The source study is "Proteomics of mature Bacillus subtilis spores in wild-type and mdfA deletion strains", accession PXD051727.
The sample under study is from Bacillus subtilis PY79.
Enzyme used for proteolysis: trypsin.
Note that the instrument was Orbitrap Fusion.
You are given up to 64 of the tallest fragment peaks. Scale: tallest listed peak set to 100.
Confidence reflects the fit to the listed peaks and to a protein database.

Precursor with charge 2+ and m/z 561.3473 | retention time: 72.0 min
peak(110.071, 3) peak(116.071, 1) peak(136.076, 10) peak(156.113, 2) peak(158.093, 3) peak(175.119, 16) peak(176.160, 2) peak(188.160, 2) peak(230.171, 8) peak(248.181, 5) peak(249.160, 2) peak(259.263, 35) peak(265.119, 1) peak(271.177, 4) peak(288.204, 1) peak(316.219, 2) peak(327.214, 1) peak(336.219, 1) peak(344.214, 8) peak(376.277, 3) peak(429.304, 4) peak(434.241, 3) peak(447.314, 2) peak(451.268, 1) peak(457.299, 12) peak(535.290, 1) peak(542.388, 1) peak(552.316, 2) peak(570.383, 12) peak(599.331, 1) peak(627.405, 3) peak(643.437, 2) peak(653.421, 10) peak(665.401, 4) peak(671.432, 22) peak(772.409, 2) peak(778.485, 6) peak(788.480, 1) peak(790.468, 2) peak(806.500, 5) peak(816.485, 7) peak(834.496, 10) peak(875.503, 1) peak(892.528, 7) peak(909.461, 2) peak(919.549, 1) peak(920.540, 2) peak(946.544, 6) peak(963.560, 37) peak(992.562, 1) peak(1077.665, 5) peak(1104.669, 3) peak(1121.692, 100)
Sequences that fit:
1) (tmt)-NLLTYLR	firm
Mods: a TMT 6/10/11-plex tag on the N-terminus
Elemental formula: C49[13C]4H89N12[15N]O13
Intensity explained: 65%
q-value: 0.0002
Protein match: Small ribosomal subunit protein uS15 (rpsO, P21473)
Residues: 65-71
Organism: Bacillus subtilis
Precursor neutral mass: 1120.680 Da
Order not fixed by the main ion series: none
Explained peaks:
peak(110.071, 3) [unassigned] peak(116.071, 1) [unassigned] peak(136.076, 10) [imm(Y)] peak(156.113, 2) [unassigned] peak(158.093, 3) [y1-NH3] peak(175.119, 16) [y1] peak(176.160, 2) [unassigned] peak(188.160, 2) [unassigned] peak(230.171, 8) [tag ion] peak(248.181, 5) [unassigned] peak(249.160, 2) [unassigned] peak(259.263, 35) [unassigned] peak(265.119, 1) [unassigned] peak(271.177, 4) [y2-NH3] peak(288.204, 1) [y2] peak(316.219, 2) [a1] peak(327.214, 1) [unassigned] peak(336.219, 1) [unassigned] peak(344.214, 8) [b1] peak(376.277, 3) [unassigned] peak(429.304, 4) [a2] peak(434.241, 3) [y3-NH3] peak(447.314, 2) [unassigned] peak(451.268, 1) [y3] peak(457.299, 12) [b2] peak(535.290, 1) [y4-NH3] peak(542.388, 1) [a3] peak(552.316, 2) [y4] peak(570.383, 12) [b3] peak(599.331, 1) [unassigned] peak(627.405, 3) [unassigned] peak(643.437, 2) [a4] peak(653.421, 10) [b4-H2O] peak(665.401, 4) [y5] peak(671.432, 22) [b4] peak(772.409, 2) [unassigned] peak(778.485, 6) [y6] peak(788.480, 1) [unassigned] peak(790.468, 2) [unassigned] peak(806.500, 5) [a5] peak(816.485, 7) [b5-H2O] peak(834.496, 10) [b5] peak(875.503, 1) [unassigned] peak(892.528, 7) [unassigned] peak(909.461, 2) [unassigned] peak(919.549, 1) [unassigned] peak(920.540, 2) [unassigned] peak(946.544, 6) [unassigned] peak(963.560, 37) [unassigned] peak(992.562, 1) [unassigned] peak(1077.665, 5) [unassigned] peak(1104.669, 3) [unassigned] peak(1121.692, 100) [parent]